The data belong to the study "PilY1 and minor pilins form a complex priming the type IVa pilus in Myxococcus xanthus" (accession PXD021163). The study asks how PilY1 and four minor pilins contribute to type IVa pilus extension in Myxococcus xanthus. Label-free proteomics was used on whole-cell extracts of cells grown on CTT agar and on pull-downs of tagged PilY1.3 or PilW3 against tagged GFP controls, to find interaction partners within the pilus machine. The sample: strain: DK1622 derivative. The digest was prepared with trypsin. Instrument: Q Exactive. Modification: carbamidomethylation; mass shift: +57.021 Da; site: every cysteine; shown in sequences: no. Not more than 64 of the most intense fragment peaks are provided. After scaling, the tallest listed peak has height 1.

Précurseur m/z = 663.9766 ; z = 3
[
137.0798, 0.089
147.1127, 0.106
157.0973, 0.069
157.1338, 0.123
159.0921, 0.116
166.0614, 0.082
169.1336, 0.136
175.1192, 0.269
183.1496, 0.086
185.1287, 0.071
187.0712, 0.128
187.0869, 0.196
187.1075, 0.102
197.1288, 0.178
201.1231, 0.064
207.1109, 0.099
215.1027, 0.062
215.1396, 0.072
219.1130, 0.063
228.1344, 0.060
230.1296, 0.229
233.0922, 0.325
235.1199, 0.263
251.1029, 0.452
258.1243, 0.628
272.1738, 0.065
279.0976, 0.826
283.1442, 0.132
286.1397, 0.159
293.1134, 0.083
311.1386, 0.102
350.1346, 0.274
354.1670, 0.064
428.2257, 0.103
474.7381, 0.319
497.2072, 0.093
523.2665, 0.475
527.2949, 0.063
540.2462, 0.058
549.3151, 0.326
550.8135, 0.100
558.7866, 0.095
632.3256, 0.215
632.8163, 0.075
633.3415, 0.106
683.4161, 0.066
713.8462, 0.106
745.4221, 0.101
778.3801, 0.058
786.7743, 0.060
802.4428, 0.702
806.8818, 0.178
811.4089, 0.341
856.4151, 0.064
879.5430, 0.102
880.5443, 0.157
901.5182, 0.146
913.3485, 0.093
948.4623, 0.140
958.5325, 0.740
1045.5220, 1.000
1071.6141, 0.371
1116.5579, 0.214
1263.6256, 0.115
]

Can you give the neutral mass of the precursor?
Mass (neutral) 1988.908 Da, computed as (m/z − 1.00728) × 3.

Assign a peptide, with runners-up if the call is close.
YDVGEYFAPHFDGAFVR, 0.99

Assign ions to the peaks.
157.0973 -> internal VG, 175.1192 -> y1+, 187.0712 -> internal GE, 187.1075 -> internal DV-CO, 215.1027 -> internal DV, 219.1130 -> internal FA, 235.1199 -> internal PH, 251.1029 -> a2+, 279.0976 -> b2+, 283.1442 -> internal YF-CO, 286.1397 -> internal VGE, 293.1134 -> internal EY, 311.1386 -> internal YF, 350.1346 -> internal GEY, 474.7381 -> y8++, 497.2072 -> internal GEYF, 523.2665 -> y9++, 549.3151 -> y5+, 558.7866 -> y10++, 713.8462 -> y12++, 806.8818 -> y14++, 811.4089 -> y7+, 856.4151 -> y15++, 948.4623 -> y8+, 1045.5220 -> y9+, 1116.5579 -> y10+, 1263.6256 -> y11+
Likely interfering peptide: AWLGVGIQDLTR/2 at m/z 664.87, with 258.1243 -> b2+, 527.2949 -> b5+, 745.4221 -> y6+, 802.4428 -> y7+, 958.5325 -> y9+, 1071.6141 -> y10+